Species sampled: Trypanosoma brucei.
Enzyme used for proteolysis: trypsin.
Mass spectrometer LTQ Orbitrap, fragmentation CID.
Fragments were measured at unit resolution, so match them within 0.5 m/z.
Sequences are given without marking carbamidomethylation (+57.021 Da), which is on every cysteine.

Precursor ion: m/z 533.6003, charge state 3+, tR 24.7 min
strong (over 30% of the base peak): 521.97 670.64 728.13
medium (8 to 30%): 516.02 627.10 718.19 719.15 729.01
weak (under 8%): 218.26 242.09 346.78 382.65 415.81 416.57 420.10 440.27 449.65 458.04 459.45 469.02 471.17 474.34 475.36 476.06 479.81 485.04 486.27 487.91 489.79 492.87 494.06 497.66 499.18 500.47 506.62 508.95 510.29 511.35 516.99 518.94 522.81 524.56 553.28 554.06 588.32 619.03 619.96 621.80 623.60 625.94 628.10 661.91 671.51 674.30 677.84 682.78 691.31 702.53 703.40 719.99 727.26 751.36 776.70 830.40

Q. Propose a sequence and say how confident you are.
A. GSDSFFQKNEQIAK, near certain

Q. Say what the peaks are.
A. {"728.13": "y12++", "670.64": "y11++", "719.15": "y12-H2O++", "627.10": "y10++", "702.53": "y6", "588.32": "y5", "459.45": "y4", "415.81": "y7++", "242.09": "b3-H2O", "830.40": "y7"}

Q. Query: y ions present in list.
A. y4, y5, y6, y7, y10, y11 and y12.

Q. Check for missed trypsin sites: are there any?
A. The peptide has 1, after K8.

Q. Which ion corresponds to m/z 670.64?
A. The ion observed at m/z 670.64 is y11++. It represents the last 11 residues (SFFQKNEQIAK), charge 2+.